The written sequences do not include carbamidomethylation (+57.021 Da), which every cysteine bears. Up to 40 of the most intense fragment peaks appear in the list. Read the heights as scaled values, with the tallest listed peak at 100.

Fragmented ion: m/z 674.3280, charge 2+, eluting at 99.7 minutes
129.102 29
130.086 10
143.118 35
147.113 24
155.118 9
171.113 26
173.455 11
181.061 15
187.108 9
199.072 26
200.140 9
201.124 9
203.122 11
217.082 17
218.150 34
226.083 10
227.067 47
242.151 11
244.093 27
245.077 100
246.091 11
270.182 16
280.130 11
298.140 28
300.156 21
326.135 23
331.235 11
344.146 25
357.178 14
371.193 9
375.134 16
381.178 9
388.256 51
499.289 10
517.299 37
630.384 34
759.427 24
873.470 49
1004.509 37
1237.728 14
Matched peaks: 147.113 -> y1 +K | 218.150 -> y2 +A | 331.235 -> y3 +L | 388.256 -> y4 +G | 517.299 -> y5 +E | 630.384 -> y6 +I | 759.427 -> y7 +E | 873.470 -> y8 +N | 1004.509 -> y9 +M | 245.077 -> b2 +ED | 344.146 -> b3 +V | 129.102 -> y1-H2O | 130.086 -> y1-NH3 | 200.140 -> y2-H2O | 201.124 -> y2-NH3 | 499.289 -> y5-H2O | 227.067 -> b2-H2O | 326.135 -> b3-H2O | 217.082 -> a2 | 143.118 -> GL-CO internal | 171.113 -> GL internal | 226.083 -> NE-H2O internal | 242.151 -> GLA internal | 244.093 -> NE internal | 246.091 -> MN internal | 300.156 -> IEG internal | 357.178 -> NEI internal | 371.193 -> EGLA internal | 375.134 -> MNE internal
What it could be: {"EDVMNEIEGLAK": "99%"}
PTMs: none
Chemical formula: C56H94N14O22S
Error: +2.0 ppm
Protein match: Aspartate--tRNA ligase (aspS, Q8RGJ4)
Location: 248-259
Species: Fusobacterium nucleatum
Neutral mass: 1346.641 Da

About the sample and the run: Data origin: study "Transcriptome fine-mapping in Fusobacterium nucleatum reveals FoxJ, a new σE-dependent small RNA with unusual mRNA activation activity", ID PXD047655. The analysed material came from Fusobacterium nucleatum subsp. nucleatum ATCC 23726. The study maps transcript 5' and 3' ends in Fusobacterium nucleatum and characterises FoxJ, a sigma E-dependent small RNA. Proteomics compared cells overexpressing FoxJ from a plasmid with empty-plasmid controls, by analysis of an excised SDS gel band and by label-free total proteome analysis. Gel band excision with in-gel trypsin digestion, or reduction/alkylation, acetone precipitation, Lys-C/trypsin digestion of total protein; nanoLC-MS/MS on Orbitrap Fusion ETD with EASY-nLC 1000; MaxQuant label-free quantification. Sample conditions: strain: ATCC 23726; material: cells; genome: NZ_CP028109.1. Proteins were proteolysed with trypsin. Instrument = Orbitrap Fusion; fragmentation = HCD.